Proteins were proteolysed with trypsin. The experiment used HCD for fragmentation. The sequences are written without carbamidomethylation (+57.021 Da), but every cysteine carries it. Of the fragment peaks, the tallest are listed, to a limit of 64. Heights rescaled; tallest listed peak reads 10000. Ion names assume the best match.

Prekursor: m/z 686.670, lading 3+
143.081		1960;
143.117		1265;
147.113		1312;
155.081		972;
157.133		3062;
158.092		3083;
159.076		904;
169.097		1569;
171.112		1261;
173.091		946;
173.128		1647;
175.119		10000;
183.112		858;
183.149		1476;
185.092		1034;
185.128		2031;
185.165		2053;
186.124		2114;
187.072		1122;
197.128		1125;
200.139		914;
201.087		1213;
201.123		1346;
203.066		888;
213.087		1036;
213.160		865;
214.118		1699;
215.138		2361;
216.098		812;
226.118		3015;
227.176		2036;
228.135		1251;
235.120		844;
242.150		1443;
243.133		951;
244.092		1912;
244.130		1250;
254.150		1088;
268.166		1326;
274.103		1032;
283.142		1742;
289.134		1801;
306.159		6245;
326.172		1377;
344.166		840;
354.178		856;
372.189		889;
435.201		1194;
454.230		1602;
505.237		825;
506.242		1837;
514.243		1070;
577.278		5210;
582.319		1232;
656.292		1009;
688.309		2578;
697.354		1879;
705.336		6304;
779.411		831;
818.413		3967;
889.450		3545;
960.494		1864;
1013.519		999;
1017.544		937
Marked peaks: {"y1 +R": 175.119, "y2 +M": 306.159, "y3 +E": 435.201, "y4 +A": 506.242, "y5 +A": 577.278, "y6 +Q": 705.336, "y7 +I": 818.413, "y8 +A": 889.450, "y9 +A": 960.494, "b3 +AGD": 244.092, "b4 +K": 372.189, "b5^2+ +P": 235.120, "b6 +L": 582.319, "b7 +D": 697.354, "b10^2+ +QSD": 514.243, "y1-NH3": 158.092, "y2-NH3": 289.134, "y6-NH3": 688.309, "y6-H2O^2+": 344.166, "y10-H2O": 1013.519, "b4-H2O": 354.178, "b5-H2O^2+": 226.118, "b10-H2O^2+": 505.237, "a3": 216.098, "int(AA)": 143.081, "int(AI-CO)": 157.133, "int(DA-CO)": 159.076, "int(AE-CO)": 173.091, "int(AI)": 185.128, "int(DA)": 187.072, "int(AE)": 201.087, "int(SD)": 203.066, "int(AAA)": 214.118, "int(IQ)": 242.150, "int(DK)": 244.130, "int(SDA)": 274.103, "int(PLD)": 326.172, "int(PLDQ)": 454.230, "int(PLDQSD)": 656.292}
Possible sequences:
1. AGDKPLDQSDAAAIQAAEMR: 99%
Formula: C84H140N26O32S | Bonds covered: 15 of 19